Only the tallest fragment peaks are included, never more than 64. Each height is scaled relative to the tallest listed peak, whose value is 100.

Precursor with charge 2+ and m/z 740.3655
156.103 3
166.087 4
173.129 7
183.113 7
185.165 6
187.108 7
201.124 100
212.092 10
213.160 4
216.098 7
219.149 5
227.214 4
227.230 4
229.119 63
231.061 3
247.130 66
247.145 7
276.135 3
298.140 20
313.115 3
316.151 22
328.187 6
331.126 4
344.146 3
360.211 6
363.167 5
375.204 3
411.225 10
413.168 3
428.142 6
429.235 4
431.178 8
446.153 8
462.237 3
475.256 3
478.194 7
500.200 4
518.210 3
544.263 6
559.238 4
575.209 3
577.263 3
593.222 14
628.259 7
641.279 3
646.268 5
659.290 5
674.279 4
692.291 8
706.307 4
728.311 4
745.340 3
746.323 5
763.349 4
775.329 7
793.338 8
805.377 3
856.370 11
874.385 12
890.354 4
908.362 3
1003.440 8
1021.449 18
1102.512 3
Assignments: y2 +DI 247.130, y3 +I 360.211, b2 +DL 229.119, b3 +S 316.151, b4 +I 429.235, b5 +D 544.263, b6 +D 659.290, b7 +S 746.323, b8 +Q 874.385, b9 +F 1021.449, b3-18 298.140, b4-18 411.225, b6-18 641.279, b7-18 728.311, b8-18 856.370, b9-18 1003.440, b10-18 1102.512, a2 201.124, VI-28 internal 185.165, VI internal 213.160, SQ internal 216.098, FV-28 internal 219.149, DD internal 231.061, FV internal 247.145, QF internal 276.135, DSQ-18 internal 313.115, VID internal 328.187, DSQ internal 331.126, IDD internal 344.146, SQF internal 363.167, QFV internal 375.204, SIDD internal 431.178, DDSQ internal 446.153, SQFV internal 462.237, FVID internal 475.256, DSQF internal 478.194
Peptide call: DLSIDDSQFVIDI (almost certain)
Modified residues: none | Monoisotopic mass: 1478.7141 Da | Mass error: +1.6 ppm | Explained intensity: 76% | Backbone bonds with an ion: 10 of 12 | Protein match: Eukaryotic translation initiation factor 4E-binding protein 3 (eif4ebp3, Q5U3D2) | Residues: 92-104 | Observed mass: 1478.716 Da

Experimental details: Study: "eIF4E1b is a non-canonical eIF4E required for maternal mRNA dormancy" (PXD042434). The sample under study is from Danio rerio. Protein cleavage by trypsin. The fragmentation method was HCD.